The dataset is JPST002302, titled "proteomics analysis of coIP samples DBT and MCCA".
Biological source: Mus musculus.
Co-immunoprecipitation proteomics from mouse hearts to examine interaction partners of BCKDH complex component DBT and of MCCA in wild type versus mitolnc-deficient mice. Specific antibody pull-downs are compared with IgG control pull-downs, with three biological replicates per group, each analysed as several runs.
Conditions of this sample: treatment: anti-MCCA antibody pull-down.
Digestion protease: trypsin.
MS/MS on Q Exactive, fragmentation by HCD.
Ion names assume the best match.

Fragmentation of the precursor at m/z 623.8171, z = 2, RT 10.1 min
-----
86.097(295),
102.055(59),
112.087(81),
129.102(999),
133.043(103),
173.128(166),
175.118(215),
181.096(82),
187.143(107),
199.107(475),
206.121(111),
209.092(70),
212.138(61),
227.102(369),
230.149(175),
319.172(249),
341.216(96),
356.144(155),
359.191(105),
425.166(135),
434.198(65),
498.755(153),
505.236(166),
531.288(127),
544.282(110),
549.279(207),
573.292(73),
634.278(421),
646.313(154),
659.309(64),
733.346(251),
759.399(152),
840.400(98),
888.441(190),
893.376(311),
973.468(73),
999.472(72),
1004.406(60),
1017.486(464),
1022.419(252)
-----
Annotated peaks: y(1) +R = 175.118, y(4) +ELN = 531.288, y(5) +N[Deamidated] = 646.313, y(6) +I = 759.399, y(7) +E = 888.441, y(8) +E = 1017.486, y(9)^2 +K = 573.292, b(2) +TK = 230.149, b(3) +E = 359.191, y(8)-H2O = 999.472, b(2)-H2O = 212.138, imm(L/I) = 86.097, imm(E) = 102.055, imm(R-NH3) = 112.087
Sequence: TKEEIN[Deamidated]ELNR
Confidence: highly likely
Formula: C51H87N15O21
Monoisotopic mass: 1245.6201 Da
Precursor mass error: -0.4 ppm
Explained intensity: 29%
Bonds covered: 7 of 9